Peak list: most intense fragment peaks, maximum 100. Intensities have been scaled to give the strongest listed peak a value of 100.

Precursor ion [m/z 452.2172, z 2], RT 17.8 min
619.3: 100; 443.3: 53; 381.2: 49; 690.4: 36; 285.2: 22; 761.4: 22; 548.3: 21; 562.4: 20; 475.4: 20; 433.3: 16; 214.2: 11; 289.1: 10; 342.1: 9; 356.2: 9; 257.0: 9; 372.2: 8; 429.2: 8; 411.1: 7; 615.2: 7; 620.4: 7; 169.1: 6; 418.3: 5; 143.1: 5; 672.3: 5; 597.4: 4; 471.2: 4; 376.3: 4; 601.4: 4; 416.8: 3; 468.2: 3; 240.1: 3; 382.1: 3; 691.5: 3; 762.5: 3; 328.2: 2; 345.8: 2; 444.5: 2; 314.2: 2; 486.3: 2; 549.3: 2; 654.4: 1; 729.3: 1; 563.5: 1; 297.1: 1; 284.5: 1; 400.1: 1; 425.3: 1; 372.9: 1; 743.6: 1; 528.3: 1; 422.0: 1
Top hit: AAAAADGSGGR (confidence 99%)
Modified residues: none; Formula: C34H58N14O15; Theoretical neutral mass: 902.4206 Da; Precursor error: -0.8 ppm; Cleavages seen: 8 of 10; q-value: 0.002; Specificity: one end was not made by the enzyme
Ions assigned: b_2 = 143.1; b_3 = 214.2; b_4 = 285.2; y_3 = 289.1; a_5 = 328.2; y_8²⁺ = 345.8; b_5 = 356.2; y_9-H2O²⁺ = 372.2; y_4 = 376.3; y_9²⁺ = 381.2; y_10²⁺ = 416.8; y_5 = 433.3; p-H2O²⁺ = 443.3; b_6 = 471.2; b_7 = 528.3; y_6 = 548.3; y_6 M+1 = 549.3; b_8-H2O = 597.4; y_7-H2O = 601.4; b_8 = 615.2; y_7 = 619.3; y_7 M+1 = 620.4; y_8 = 690.4; y_8 M+1 = 691.5; y_9 = 761.4; y_9 M+1 = 762.5

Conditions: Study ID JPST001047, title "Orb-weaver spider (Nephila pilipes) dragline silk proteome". The sample was prepared from Nephila pilipes. Conditions of this sample: material: dragline silk. Cleavage enzyme: trypsin. MS used: LTQ Orbitrap. The fragment scans are low resolution (about ±0.5 m/z).